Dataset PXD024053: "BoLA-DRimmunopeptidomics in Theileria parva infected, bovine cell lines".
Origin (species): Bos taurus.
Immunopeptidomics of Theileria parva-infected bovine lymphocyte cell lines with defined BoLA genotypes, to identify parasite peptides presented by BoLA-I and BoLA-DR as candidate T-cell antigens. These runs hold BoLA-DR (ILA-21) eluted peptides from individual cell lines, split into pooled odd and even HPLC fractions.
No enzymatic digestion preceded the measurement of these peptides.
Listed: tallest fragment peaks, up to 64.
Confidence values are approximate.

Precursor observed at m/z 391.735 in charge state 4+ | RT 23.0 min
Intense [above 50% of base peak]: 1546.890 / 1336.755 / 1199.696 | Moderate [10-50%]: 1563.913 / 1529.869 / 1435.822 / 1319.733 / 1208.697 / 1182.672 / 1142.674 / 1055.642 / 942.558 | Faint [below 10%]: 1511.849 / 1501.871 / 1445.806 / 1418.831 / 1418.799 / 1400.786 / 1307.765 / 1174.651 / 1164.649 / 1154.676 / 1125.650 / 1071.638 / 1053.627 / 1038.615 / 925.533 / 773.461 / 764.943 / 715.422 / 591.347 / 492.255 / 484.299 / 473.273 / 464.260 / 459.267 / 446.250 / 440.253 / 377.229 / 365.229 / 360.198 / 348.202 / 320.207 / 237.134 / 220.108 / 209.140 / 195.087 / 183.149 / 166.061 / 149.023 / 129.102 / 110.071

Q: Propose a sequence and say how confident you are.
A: KVHGSLARAGKVRGQ - 99%

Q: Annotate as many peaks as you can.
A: 360.198 y3; 459.267 y4; 715.422 y7; 942.558 y9; 1055.642 y10; 1142.674 y11; 1199.696 y12; 1336.755 y13; 1435.822 y14; 365.229 b3; 925.533 y9-NH3; 1038.615 y10-NH3; 1125.650 y11-NH3; 1182.672 y12-NH3; 591.347 y12-H2O++; 1319.733 y13-NH3; 1418.799 y14-NH3; 348.202 b3-NH3; 492.255 b5-NH3; 1563.913 p; 195.087 int(HG); 209.140 int(VH-CO); 237.134 int(VH); 110.071 H immonium

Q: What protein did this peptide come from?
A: Small ribosomal subunit protein eS30 (FAU, P62866), residues 1 to 15; it is shared, with other genes numbering 1.

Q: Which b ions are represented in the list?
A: b3.

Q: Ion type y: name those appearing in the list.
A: y3, y4, y7, y9, y10, y11, y12, y13 and y14.